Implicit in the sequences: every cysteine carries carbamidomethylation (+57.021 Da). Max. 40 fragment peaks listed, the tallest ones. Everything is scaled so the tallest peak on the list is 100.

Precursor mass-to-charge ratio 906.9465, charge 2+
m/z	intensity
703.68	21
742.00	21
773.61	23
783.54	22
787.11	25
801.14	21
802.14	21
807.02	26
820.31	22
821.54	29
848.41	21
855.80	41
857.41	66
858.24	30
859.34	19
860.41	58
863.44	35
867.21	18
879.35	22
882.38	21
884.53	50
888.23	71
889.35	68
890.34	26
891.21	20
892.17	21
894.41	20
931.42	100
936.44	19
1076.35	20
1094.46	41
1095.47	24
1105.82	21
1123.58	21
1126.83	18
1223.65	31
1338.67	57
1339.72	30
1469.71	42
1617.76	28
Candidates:
- VPFMDEYASSLVEAVR, 0.99
Mods: none
Molecular formula: C81H125N19O26S
Theoretical neutral mass: 1811.8764 Da
Backbone bonds with an ion: 8 of 15
From protein: phosphoglucomutase (alpha-D-glucose-1,6-bisphosphate-dependent) (KP509_39G013100, A0A8T2PY76)
Residues: 262-277
Organism: Ceratopteris richardii
Order not shown by the fragments: P2-F3, S10-R16
Marked peaks: [(773.61, "y7"), (860.41, "y8"), (931.42, "y9"), (1094.46, "y10"), (1223.65, "y11"), (1338.67, "y12"), (1469.71, "y13"), (857.41, "y15²⁺"), (882.38, "b7"), (1095.47, "y10 M+1")]

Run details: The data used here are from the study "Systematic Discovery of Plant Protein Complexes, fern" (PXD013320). organism=Ceratopteris richardii. Sample conditions: run type: fraction series; material: frond extract; extract: native extract, size exclusion chromatography. Protein cleavage by trypsin. Run on Orbitrap Fusion. Low-resolution MS/MS; allow 0.5 m/z on fragment masses.